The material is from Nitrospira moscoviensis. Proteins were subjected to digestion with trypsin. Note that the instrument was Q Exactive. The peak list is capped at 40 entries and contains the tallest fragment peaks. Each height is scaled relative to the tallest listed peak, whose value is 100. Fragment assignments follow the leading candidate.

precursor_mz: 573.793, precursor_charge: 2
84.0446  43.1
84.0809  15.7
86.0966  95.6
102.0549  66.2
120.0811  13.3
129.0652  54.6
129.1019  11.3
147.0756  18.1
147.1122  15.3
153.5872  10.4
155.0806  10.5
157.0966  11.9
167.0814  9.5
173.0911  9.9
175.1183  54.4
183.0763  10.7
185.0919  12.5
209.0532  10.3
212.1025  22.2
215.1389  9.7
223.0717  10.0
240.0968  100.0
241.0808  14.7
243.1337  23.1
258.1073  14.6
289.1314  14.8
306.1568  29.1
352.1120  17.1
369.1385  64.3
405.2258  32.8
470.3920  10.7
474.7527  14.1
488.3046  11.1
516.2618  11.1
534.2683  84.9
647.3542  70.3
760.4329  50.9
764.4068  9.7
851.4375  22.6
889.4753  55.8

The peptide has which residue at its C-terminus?
Arginine [R].

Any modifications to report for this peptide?
No, nothing to report.

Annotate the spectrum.
175.12 y1 +R
306.16 y2 +M
405.23 y3 +V
534.27 y4 +E
647.35 y5 +L
760.43 y6 +L
889.48 y7 +E
258.11 b2 +EQ
289.13 y2-NH3
516.26 y4-H2O
240.10 b2-H2O
241.08 b2-NH3
369.14 b3-H2O
102.05 a1
215.14 internal-EL-CO
243.13 internal-EL
84.04 E-H2O immonium
86.10 L/I immonium

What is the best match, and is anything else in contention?
EQELLEVMR (99%)

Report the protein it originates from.
diguanylate cyclase (NITMOv2_1123, A0A0K2G9L9), residues 139 to 147.

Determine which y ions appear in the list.
y1, y2, y3, y4, y5, y6 and y7.